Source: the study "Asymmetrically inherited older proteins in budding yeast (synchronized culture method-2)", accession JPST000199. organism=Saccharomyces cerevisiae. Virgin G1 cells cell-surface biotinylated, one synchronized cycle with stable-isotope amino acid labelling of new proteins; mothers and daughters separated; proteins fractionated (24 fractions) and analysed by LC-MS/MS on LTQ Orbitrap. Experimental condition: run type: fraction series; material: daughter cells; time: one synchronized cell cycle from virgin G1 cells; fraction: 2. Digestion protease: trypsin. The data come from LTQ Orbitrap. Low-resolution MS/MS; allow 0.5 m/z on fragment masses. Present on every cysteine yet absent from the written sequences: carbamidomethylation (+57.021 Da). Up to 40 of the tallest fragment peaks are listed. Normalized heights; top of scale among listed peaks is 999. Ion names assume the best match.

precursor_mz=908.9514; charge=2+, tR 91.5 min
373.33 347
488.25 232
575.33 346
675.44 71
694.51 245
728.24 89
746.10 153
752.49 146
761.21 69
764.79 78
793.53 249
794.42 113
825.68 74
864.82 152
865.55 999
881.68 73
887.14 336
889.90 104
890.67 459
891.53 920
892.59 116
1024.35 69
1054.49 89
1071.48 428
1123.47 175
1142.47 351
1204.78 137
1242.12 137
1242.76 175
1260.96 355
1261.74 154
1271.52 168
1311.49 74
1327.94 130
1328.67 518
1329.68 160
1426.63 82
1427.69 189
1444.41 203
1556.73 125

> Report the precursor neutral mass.
(m/z − 1.00728) × 2 = 1815.888 Da.

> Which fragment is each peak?
b6+ = 675.44, y6+ = 694.51, b7-H2O+ = 728.24, y7+ = 793.53, y7+ M+1 = 794.42, b9+ = 1024.35, y9-NH3+ = 1054.49, y9+ = 1071.48, b10+ = 1123.47, y10+ = 1142.47, y11+ = 1271.52, y12-NH3+ = 1311.49, y12+ = 1328.67, y12+ M+1 = 1329.68, y13+ = 1427.69, y14+ = 1556.73

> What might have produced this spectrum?
FIEVGEAYDVLSDPEK[+6.0201]
Estimated confidence: near certain
Not ruled out: -